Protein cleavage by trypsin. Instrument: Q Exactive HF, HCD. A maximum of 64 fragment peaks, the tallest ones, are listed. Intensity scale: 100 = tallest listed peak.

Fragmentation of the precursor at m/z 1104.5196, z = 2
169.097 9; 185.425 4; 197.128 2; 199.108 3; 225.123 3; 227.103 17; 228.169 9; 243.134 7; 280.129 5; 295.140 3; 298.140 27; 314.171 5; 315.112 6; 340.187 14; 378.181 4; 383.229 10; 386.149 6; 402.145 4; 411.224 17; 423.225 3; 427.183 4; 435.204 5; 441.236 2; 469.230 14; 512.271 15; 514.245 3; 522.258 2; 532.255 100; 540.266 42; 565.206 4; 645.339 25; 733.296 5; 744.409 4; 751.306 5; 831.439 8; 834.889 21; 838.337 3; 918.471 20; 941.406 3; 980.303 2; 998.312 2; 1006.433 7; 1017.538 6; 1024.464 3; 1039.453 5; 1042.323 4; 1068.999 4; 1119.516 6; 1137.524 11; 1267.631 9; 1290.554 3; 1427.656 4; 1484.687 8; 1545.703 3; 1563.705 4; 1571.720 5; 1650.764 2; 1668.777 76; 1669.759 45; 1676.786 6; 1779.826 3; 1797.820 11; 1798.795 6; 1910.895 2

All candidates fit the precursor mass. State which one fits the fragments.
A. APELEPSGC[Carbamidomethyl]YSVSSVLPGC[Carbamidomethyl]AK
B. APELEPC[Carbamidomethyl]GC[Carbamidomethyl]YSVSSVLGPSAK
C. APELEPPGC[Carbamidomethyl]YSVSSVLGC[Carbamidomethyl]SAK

A (APELEPSGC[Carbamidomethyl]YSVSSVLPGC[Carbamidomethyl]AK).

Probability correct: 0.99
Marked peaks: 378.18 -> y3; 435.20 -> y4; 532.26 -> y5; 645.34 -> y6; 744.41 -> y7; 831.44 -> y8; 918.47 -> y9; 1017.54 -> y10; 1267.63 -> y12; 1427.66 -> y13; 1484.69 -> y14; 1571.72 -> y15; 1668.78 -> y16; 834.89 -> y16++; 1797.82 -> y17; 1910.90 -> y18; 1069.00 -> y20++; 169.10 -> b2; 298.14 -> b3; 411.22 -> b4; 540.27 -> b5; 941.41 -> b9; 1563.71 -> b15; 1676.79 -> b16; 1650.76 -> y16-H2O; 280.13 -> b3-H2O; 522.26 -> b5-H2O; 383.23 -> a4; 512.27 -> a5; 199.11 -> PE-CO internal; 225.12 -> EL-H2O internal; 227.10 -> PE internal; 243.13 -> EL internal; 315.11 -> PGC[Carbamidomethyl] internal; 340.19 -> PEL internal; 386.15 -> PGC[Carbamidomethyl]A internal; 402.15 -> PSGC[Carbamidomethyl] internal; 469.23 -> PELE internal; 565.21 -> PSGC[Carbamidomethyl]Y internal